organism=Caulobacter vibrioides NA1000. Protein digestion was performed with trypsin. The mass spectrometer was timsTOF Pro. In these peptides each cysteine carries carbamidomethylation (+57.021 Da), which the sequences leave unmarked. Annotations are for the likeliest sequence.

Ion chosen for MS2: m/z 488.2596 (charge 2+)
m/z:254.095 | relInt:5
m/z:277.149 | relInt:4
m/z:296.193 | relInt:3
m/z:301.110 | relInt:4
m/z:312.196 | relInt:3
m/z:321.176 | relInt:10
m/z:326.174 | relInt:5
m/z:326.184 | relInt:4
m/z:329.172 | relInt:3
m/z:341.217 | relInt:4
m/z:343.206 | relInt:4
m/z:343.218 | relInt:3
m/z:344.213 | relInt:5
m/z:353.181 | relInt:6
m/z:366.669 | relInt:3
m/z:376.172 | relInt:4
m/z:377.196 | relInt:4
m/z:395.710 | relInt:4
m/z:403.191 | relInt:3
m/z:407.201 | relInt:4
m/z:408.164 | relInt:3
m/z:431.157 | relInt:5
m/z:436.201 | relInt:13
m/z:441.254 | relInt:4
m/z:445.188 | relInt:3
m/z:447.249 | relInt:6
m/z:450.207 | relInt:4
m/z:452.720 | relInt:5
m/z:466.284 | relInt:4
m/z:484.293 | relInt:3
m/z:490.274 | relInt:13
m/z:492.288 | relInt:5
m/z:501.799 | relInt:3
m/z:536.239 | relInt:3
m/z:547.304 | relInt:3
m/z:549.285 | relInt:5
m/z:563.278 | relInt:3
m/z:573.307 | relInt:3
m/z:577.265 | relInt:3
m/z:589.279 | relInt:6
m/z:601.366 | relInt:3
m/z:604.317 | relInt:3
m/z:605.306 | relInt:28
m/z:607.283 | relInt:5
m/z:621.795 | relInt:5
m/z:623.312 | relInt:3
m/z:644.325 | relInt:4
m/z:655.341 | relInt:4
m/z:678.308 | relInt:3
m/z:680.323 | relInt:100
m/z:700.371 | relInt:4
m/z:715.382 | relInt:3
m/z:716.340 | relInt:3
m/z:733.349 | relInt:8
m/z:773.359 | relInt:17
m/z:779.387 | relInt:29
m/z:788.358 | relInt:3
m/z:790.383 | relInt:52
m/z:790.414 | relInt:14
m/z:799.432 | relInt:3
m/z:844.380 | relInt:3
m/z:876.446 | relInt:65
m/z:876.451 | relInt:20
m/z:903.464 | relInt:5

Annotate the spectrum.
y3+ at 321.176; y4+ at 436.201; y5+ at 549.285; y6+ at 680.323; y7+ at 779.387; y8+ at 876.451; b3+ at 296.193; b6+ at 655.341

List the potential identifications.
VPVMIDSSK - 0.99